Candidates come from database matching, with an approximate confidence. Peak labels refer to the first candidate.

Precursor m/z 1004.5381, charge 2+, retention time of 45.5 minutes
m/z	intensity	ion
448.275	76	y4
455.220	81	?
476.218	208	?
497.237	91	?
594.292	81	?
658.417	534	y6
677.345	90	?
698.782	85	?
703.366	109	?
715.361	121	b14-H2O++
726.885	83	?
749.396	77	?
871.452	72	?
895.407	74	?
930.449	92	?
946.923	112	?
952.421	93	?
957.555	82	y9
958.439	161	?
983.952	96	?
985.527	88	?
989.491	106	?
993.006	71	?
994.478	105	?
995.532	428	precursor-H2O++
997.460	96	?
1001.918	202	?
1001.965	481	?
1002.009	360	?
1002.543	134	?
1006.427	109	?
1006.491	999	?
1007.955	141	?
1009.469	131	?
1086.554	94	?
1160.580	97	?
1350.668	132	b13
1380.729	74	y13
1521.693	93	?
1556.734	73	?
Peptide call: ENAITVGTQHALDPLTTVK (low, 60%); alternatively another sequence or form (low, 40%)

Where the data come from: Species sampled: Arabidopsis thaliana. Sample details: extract: IgG bead affinity purification, in-gel tryptic digest. The enzyme used for digestion was trypsin. What were the spectra measured on? maXis.